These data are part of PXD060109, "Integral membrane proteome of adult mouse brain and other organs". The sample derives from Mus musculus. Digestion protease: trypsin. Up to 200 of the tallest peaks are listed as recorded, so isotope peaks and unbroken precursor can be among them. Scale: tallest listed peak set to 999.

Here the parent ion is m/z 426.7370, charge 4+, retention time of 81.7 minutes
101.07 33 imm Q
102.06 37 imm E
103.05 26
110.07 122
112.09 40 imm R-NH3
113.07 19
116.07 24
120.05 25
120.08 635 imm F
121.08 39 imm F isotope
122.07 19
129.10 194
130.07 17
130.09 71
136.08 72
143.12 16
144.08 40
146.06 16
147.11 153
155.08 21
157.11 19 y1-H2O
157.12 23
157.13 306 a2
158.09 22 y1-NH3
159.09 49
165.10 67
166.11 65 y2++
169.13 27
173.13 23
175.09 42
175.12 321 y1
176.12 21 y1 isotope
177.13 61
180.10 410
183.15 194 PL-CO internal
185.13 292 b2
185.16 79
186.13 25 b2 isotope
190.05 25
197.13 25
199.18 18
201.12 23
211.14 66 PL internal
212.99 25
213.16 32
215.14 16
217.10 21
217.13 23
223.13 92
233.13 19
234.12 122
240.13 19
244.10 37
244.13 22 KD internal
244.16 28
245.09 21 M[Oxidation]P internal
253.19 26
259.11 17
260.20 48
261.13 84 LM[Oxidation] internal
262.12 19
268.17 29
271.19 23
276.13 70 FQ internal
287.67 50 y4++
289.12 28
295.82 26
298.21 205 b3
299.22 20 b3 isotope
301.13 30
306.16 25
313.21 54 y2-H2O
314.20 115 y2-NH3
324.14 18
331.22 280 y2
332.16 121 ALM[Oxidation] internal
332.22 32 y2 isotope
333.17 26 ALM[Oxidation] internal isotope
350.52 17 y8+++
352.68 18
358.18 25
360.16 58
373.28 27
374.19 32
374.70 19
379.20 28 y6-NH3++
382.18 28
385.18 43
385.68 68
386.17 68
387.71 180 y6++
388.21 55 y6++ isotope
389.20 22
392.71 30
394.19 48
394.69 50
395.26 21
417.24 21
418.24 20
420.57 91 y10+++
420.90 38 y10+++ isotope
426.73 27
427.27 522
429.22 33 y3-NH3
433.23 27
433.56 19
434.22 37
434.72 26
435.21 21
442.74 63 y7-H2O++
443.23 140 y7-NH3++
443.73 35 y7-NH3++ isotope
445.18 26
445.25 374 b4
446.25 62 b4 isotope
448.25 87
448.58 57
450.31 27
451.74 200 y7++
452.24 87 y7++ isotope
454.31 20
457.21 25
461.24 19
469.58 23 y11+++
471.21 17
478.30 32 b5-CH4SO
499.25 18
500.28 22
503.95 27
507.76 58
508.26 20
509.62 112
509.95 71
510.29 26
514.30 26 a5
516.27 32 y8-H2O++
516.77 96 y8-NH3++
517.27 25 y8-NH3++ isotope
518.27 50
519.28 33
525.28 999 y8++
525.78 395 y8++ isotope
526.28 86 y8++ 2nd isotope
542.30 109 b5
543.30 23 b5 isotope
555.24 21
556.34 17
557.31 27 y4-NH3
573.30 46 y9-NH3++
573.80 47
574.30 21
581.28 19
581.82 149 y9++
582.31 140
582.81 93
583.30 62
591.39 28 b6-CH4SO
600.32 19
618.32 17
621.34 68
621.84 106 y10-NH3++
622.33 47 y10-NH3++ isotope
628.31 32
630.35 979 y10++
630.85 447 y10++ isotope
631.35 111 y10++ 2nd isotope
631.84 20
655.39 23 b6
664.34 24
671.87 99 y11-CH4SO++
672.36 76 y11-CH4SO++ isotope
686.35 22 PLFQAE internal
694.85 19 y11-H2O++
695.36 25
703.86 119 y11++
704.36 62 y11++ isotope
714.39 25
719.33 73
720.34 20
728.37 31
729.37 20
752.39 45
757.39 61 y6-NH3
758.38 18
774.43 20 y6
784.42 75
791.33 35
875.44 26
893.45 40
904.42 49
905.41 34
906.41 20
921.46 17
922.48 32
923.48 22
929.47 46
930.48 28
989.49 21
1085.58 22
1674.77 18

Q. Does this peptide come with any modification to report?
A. Affirmative: oxidation on M4.

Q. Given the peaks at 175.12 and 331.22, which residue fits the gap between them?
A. Between the peaks lies a gap of 156.10, matching arginine (R), for which the residue mass is 156.10.

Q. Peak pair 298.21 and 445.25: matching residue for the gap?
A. The gap equals 147.04 and corresponds to methionine (M) with oxidation, which has a residue mass of 147.04.

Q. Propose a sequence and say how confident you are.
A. {"IALM[Oxidation]PLFQAEKDRR": 0.99}